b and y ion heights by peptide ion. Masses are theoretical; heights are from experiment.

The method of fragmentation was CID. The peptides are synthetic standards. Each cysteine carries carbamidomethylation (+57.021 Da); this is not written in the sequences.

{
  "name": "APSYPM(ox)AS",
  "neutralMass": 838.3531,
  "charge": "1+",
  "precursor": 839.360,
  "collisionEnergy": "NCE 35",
  "ions": {"419.193": [6, "b4"], "421.175": [100, "y4"], "516.245": [2, "b5"], "584.238": [14, "y5"], "663.281": [7, "b6"], "671.271": [2, "y6"], "734.318": [29, "b7"], "768.323": [6, "y7"]}
}

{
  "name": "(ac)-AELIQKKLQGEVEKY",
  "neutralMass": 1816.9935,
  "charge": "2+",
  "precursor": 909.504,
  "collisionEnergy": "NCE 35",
  "ions": {"310.176": [7, "y2"], "356.182": [30, "b3"], "439.219": [5, "y3"], "469.266": [17, "b4"], "538.287": [7, "y4"], "576.343": [2, "b10 2+"], "597.324": [1, "b5"], "611.346": [1, "y10 2+"], "640.864": [4, "b11 2+"], "667.330": [5, "y5"], "675.375": [2, "y11 2+"], "690.398": [3, "b12 2+"], "724.351": [18, "y6"], "725.419": [6, "b6"], "731.917": [6, "y12 2+"], "754.920": [12, "b13 2+"], "788.459": [22, "y13 2+"], "818.967": [100, "b14 2+"], "852.410": [16, "y7"], "853.514": [17, "b7"], "965.494": [18, "y8"], "966.598": [18, "b8"], "1093.589": [28, "y9"], "1094.657": [34, "b9"], "1151.678": [6, "b10"], "1221.684": [17, "y10"], "1280.721": [14, "b11"], "1349.742": [12, "y11"], "1379.789": [14, "b12"], "1462.826": [4, "y12"], "1508.832": [11, "b13"]}
}

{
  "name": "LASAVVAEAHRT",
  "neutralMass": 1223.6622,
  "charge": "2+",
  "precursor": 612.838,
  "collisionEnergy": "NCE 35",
  "ions": {"185.128": [1, "b2"], "272.160": [2, "b3"], "276.167": [8, "y2"], "342.675": [1, "y6 2+"], "343.198": [6, "b4"], "392.209": [3, "y7 2+"], "413.226": [16, "y3"], "441.743": [5, "y8 2+"], "442.266": [16, "b5"], "475.259": [1, "b10 2+"], "477.262": [8, "y9 2+"], "484.263": [26, "y4"], "520.778": [30, "y10 2+"], "541.334": [9, "b6"], "553.309": [100, "b11 2+"], "556.296": [9, "y11 2+"], "684.342": [52, "y6"], "741.414": [5, "b8"], "783.411": [71, "y7"], "812.451": [4, "b9"], "882.479": [17, "y8"], "949.510": [12, "b10"], "953.516": [3, "y9"], "1040.548": [6, "y10"]}
}

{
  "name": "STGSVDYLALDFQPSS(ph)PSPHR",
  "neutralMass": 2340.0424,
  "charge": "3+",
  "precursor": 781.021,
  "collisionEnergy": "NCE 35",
  "ions": {"246.108": [2, "b3"], "248.635": [2, "y4 2+"], "297.161": [7, "y5 2+"], "312.178": [6, "y2"], "333.140": [5, "b4"], "380.661": [4, "y6 2+"], "409.231": [11, "y3"], "424.177": [5, "y7 2+"], "432.209": [8, "b5"], "472.703": [37, "y8 2+"], "496.263": [7, "y4"], "536.732": [9, "y9 2+"], "547.236": [8, "b6"], "593.315": [32, "y5"], "610.266": [23, "y10 2+"], "667.780": [33, "y11 2+"], "710.299": [14, "b7"], "724.322": [35, "y12 2+"], "760.314": [81, "y6"], "816.383": [38, "y14 2+"], "823.383": [8, "b8"], "847.346": [13, "y7"], "894.420": [5, "b9"], "897.914": [40, "y15 2+"], "944.399": [46, "y8"], "955.428": [99, "y16 2+"], "1004.962": [55, "y17 2+"], "1007.504": [13, "b10"], "1048.478": [29, "y18 2+"], "1072.457": [6, "y9"], "1076.989": [100, "y19 2+"], "1083.973": [12, "b20 2+"], "1122.531": [12, "b11"], "1127.512": [9, "y20 2+"], "1219.526": [5, "y10"], "1269.600": [2, "b12"], "1334.552": [3, "y11"], "1397.658": [3, "b13"], "1447.637": [3, "y12"], "1518.674": [2, "y13"]}
}

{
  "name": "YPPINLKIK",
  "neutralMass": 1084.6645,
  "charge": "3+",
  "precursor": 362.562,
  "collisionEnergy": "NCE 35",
  "ions": {"147.113": [2, "y1"], "261.123": [13, "b2"], "308.213": [23, "y5 2+"], "413.745": [100, "b7 2+"], "461.808": [31, "y8 2+"], "615.419": [4, "y5"]}
}

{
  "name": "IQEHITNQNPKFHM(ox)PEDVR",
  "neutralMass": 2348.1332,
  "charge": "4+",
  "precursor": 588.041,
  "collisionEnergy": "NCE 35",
  "ions": {"175.119": [2, "y1"], "242.150": [5, "b2"], "274.187": [52, "y2"], "308.158": [8, "y5 2+"], "349.496": [3, "y8 3+"], "371.193": [3, "b3"], "381.676": [7, "y6 2+"], "389.214": [3, "y3"], "418.717": [3, "b7 2+"], "424.545": [2, "y10 3+"], "450.206": [1, "y7 2+"], "462.559": [1, "y11 3+"], "482.746": [3, "b8 2+"], "484.253": [2, "b12 3+"], "505.245": [2, "y12 3+"], "508.251": [6, "b4"], "518.257": [3, "y4"], "523.740": [6, "y8 2+"], "529.939": [9, "b13 3+"], "539.767": [7, "b9 2+"], "543.260": [5, "y13 3+"], "576.942": [14, "y14 3+"], "578.951": [82, "b14 3+"], "611.302": [1, "b15 3+"], "614.637": [3, "y15 3+"], "615.310": [30, "y5"], "621.336": [5, "b5"], "636.314": [13, "y10 2+"], "652.341": [1, "b11 2+"], "660.323": [12, "y16 3+"], "692.658": [100, "b17 3+"], "693.335": [80, "y11 2+"], "703.337": [13, "y17 3+"], "722.383": [3, "b6"], "725.681": [2, "b18 3+"], "725.875": [1, "b12 2+"], "746.024": [3, "y18 3+"], "757.364": [2, "y12 2+"], "762.345": [4, "y6"], "794.405": [23, "b13 2+"], "814.386": [2, "y13 2+"], "836.426": [5, "b7"], "864.910": [1, "y14 2+"], "867.923": [12, "b14 2+"], "899.404": [1, "y7"], "921.452": [2, "y15 2+"], "964.485": [2, "b8"], "1046.472": [1, "y8"], "1078.528": [2, "b9"]}
}

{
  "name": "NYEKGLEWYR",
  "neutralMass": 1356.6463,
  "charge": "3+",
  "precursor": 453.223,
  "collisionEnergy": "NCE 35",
  "ions": {"169.595": [1, "y2 2+"], "175.119": [19, "y1"], "262.634": [14, "y3 2+"], "278.114": [16, "b2"], "327.156": [6, "y4 2+"], "338.182": [18, "y2"], "353.182": [5, "b6 2+"], "383.698": [3, "y5 2+"], "407.156": [5, "b3"], "412.208": [3, "y6 2+"], "417.703": [15, "b7 2+"], "476.256": [10, "y7 2+"], "510.743": [2, "b8 2+"], "524.262": [49, "y3"], "535.251": [3, "b4"], "540.777": [100, "y8 2+"], "592.273": [18, "b5"], "622.309": [28, "y9 2+"], "653.304": [11, "y4"], "705.357": [6, "b6"], "823.410": [2, "y6"], "834.399": [3, "b7"]}
}

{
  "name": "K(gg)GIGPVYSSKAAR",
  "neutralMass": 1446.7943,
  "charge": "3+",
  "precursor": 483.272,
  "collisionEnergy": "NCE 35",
  "ions": {"175.119": [2, "y1"], "223.148": [2, "y4 2+"], "246.156": [2, "y2"], "266.664": [2, "y5 2+"], "284.166": [2, "b5 2+"], "300.167": [9, "b2"], "310.180": [12, "y6 2+"], "317.193": [12, "y3"], "391.711": [17, "y7 2+"], "413.251": [24, "b3"], "415.232": [4, "b7 2+"], "441.246": [2, "y8 2+"], "445.288": [100, "y4"], "458.748": [8, "b8 2+"], "470.272": [8, "b4"], "489.772": [7, "y9 2+"], "502.264": [1, "b9 2+"], "518.283": [61, "y10 2+"], "532.320": [13, "y5"], "566.311": [2, "b10 2+"], "567.325": [2, "b5"], "574.825": [53, "y11 2+"], "601.830": [1, "b11 2+"], "603.336": [48, "y12 2+"], "619.352": [20, "y6"], "637.349": [1, "b12 2+"], "666.393": [21, "b6"], "782.416": [11, "y7"], "829.457": [5, "b7"], "881.484": [1, "y8"], "916.489": [1, "b8"], "1003.521": [1, "b9"]}
}

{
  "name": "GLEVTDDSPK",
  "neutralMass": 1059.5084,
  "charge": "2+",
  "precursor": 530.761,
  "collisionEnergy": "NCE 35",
  "ions": {"171.113": [23, "b2"], "244.166": [7, "y2"], "300.155": [34, "b3"], "331.198": [21, "y3"], "399.224": [38, "b4"], "446.225": [50, "y4"], "500.271": [19, "b5"], "502.251": [1, "y9 2+"], "561.251": [33, "y5"], "615.298": [5, "b6"], "662.299": [100, "y6"], "730.325": [11, "b7"], "761.368": [88, "y7"], "817.357": [10, "b8"], "890.410": [67, "y8"]}
}

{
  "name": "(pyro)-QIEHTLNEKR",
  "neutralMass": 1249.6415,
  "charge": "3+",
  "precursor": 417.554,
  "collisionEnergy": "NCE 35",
  "ions": {"152.111": [4, "y2 2+"], "175.119": [19, "y1"], "216.632": [3, "y3 2+"], "225.123": [17, "b2"], "273.653": [11, "y4 2+"], "296.640": [8, "b5 2+"], "303.214": [34, "y2"], "330.195": [43, "y5 2+"], "353.182": [3, "b6 2+"], "354.166": [4, "b3"], "380.719": [100, "y6 2+"], "432.257": [33, "y3"], "449.249": [81, "y7 2+"], "474.725": [3, "b8 2+"], "491.225": [22, "b4"], "513.770": [27, "y8 2+"], "538.772": [3, "b9 2+"], "546.299": [56, "y4"], "592.273": [40, "b5"], "659.383": [7, "y5"], "705.357": [11, "b6"], "760.431": [5, "y6"], "819.400": [6, "b7"], "948.442": [5, "b8"]}
}

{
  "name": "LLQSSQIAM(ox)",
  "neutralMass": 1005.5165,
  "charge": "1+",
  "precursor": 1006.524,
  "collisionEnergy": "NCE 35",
  "ions": {"350.174": [2, "y3"], "355.234": [7, "b3"], "442.266": [7, "b4"], "478.233": [6, "y4"], "529.298": [17, "b5"], "565.265": [14, "y5"], "652.297": [14, "y6"], "657.357": [33, "b6"], "770.441": [100, "b7"], "780.356": [31, "y7"], "841.478": [84, "b8"], "893.440": [4, "y8"]}
}

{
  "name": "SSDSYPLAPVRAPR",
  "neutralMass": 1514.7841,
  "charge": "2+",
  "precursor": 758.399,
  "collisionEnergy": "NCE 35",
  "ions": {"272.172": [2, "y2"], "343.209": [2, "y3"], "488.806": [12, "y9 2+"], "570.338": [5, "y10 2+"], "613.854": [100, "y11 2+"], "671.344": [4, "b13 2+"], "695.431": [6, "y6"], "714.883": [2, "y13 2+"], "750.330": [3, "b7"], "976.605": [5, "y9"], "1173.590": [2, "b11"], "1244.627": [2, "b12"], "1341.680": [2, "b13"]}
}

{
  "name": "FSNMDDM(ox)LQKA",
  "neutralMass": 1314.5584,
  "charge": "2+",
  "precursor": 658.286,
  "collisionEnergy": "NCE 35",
  "ions": {"218.150": [23, "y2"], "346.208": [9, "y3"], "418.695": [1, "y7 2+"], "459.293": [11, "y4"], "480.191": [16, "b4"], "484.215": [3, "y8 2+"], "541.236": [12, "y9 2+"], "595.218": [16, "b5"], "606.328": [14, "y5"], "613.763": [54, "b10 2+"], "710.245": [7, "b6"], "721.355": [12, "y6"], "836.382": [24, "y7"], "857.280": [10, "b7"], "970.365": [19, "b8"], "1081.465": [28, "y9"], "1098.423": [100, "b9"]}
}

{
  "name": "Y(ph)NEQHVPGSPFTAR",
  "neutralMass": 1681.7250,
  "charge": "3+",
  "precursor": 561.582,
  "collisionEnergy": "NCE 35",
  "ions": {"175.119": [4, "y1"], "246.156": [3, "y2"], "247.640": [1, "y4 2+"], "296.166": [37, "y5 2+"], "339.682": [5, "y6 2+"], "347.204": [10, "y3"], "358.080": [14, "b2"], "368.193": [2, "y7 2+"], "376.624": [6, "b5 2+"], "416.719": [70, "y8 2+"], "426.158": [27, "b6 2+"], "466.253": [9, "y9 2+"], "474.684": [16, "b7 2+"], "487.122": [11, "b3"], "494.272": [17, "y4"], "503.195": [11, "b8 2+"], "534.783": [22, "y10 2+"], "546.711": [100, "b9 2+"], "591.325": [64, "y5"], "595.237": [3, "b10 2+"], "598.812": [8, "y11 2+"], "615.181": [3, "b4"], "663.333": [14, "y12 2+"], "668.772": [4, "b11 2+"], "678.357": [6, "y6"], "719.295": [6, "b12 2+"], "720.355": [6, "y13 2+"], "735.378": [14, "y7"], "752.240": [9, "b5"], "754.814": [3, "b13 2+"], "832.431": [29, "y8"], "851.308": [45, "b6"], "948.361": [1, "b7"], "1005.383": [3, "b8"], "1092.415": [10, "b9"]}
}